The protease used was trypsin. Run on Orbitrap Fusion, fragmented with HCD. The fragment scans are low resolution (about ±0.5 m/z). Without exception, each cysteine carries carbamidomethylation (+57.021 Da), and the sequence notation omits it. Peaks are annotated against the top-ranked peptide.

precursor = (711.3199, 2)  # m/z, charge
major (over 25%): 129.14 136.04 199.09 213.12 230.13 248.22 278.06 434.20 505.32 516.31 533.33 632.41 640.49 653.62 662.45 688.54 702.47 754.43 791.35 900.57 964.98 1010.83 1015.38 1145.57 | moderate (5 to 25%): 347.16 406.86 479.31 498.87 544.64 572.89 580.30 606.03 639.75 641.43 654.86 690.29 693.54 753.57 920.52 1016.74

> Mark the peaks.
278.06,b2
434.20,y3-H2O
505.32,b4-NH3
572.89,y9 2+
640.49,y5
641.43,y5 M+1
702.47,precursor-H2O 2+
753.57,y6
900.57,y7
1015.38,y8

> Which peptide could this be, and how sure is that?
YNEDFLTSNYR 98%